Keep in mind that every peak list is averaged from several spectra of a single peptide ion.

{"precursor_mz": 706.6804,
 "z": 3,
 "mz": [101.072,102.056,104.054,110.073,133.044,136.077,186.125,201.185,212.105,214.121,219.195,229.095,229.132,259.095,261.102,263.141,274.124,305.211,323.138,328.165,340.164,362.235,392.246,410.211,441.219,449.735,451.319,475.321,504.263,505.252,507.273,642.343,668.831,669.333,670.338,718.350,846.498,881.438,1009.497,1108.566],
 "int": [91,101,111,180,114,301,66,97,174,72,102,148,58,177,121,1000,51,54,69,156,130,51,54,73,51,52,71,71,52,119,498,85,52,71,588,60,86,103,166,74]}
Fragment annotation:
y2 +PF	263.141
y3 +F	410.211
b1 +[+304.2054]-S	392.246
b2 +D	507.273
b3 +Y	670.338
b5 +PN	881.438
b6 +Q	1009.497
b7 +V	1108.566
a3	642.343
int(VN-28)	186.125
int(PN)	212.105
int(VN)	214.121
int(NN)	229.095
int(LC[+57.0215])	274.124
int(VNN)	328.165
int(PNQ)	340.164
Imm-Q	101.072
Imm-C(cam)	133.044
Imm-Y	136.077
whole tag	305.211
Interpretation: [+304.2054]-SDYPNQVNNVLC[+57.0215]FPF
P(correct): 0.99
Lower-ranked matches: none close
Mods: an iTRAQ 8-plex tag on the N-terminus and carbamidomethylation on C12 | Calculated monoisotopic mass: 2117.0195 Da | Explained intensity: 70% | Bonds covered: 8 of 14 | Protein's organism: Escherichia coli

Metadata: In terms of species, the sample is from Escherichia coli. The fragments were produced by HCD.